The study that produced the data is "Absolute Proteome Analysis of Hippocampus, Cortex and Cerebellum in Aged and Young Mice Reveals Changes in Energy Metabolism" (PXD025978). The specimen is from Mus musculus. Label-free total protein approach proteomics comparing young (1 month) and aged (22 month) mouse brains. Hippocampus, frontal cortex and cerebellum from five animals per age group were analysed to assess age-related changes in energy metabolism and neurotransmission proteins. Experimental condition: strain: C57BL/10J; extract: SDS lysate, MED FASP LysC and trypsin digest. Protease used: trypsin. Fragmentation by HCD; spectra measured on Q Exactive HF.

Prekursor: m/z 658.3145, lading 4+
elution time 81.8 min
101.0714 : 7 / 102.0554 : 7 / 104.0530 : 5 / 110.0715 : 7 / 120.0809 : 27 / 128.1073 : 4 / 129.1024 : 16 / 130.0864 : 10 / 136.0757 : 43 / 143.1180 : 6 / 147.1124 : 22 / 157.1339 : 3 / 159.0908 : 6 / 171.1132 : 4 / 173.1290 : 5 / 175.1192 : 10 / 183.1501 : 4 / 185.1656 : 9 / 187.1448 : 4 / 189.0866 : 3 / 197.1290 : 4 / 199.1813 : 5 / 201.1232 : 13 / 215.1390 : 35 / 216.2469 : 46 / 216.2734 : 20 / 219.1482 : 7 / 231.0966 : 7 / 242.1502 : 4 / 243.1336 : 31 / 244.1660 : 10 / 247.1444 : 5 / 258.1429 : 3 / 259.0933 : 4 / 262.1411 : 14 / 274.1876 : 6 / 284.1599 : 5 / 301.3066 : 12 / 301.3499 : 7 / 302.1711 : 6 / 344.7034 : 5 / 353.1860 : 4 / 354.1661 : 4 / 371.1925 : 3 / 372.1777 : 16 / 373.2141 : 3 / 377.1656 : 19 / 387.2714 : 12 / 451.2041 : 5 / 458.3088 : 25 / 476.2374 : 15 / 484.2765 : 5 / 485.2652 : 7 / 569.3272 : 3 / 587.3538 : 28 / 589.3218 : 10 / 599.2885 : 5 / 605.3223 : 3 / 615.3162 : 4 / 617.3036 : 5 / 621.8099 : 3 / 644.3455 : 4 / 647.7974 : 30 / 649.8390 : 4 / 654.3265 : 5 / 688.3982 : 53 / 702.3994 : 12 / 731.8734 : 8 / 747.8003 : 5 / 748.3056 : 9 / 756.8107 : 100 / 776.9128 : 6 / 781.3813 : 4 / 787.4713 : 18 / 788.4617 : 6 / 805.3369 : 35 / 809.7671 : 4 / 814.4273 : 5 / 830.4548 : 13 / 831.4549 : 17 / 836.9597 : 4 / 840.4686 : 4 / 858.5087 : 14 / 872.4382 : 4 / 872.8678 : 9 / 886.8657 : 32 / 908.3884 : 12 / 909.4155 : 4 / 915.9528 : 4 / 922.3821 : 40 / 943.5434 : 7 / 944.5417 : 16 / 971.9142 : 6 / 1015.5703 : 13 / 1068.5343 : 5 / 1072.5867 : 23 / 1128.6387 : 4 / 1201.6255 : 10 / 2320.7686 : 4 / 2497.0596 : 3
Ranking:
1. GYFEDRRPSAN(deam)CDPYAVTEAIVR 75%
Observed mass: 2629.229 Da
Fragment ions: 102.0554 imm(E), 120.0809 imm(F), 136.0757 imm(Y), 143.1180 int(AV-CO), 171.1132 int(AV), 173.1290 int(VT-CO), 175.1192 y1, 201.1232 int(VT), 231.0966 int(TE), 274.1876 y2, 344.7034 y6++, 387.2714 y3, 458.3088 y4, 587.3538 y5, 647.7974 b11++, 688.3982 y6, 747.8003 b13-H2O++, 748.3056 b13-NH3++, 756.8107 b13++, 787.4713 y7, 805.3369 b14++, 858.5087 y8, 886.8657 b15++, 922.3821 b16++, 971.9142 b17++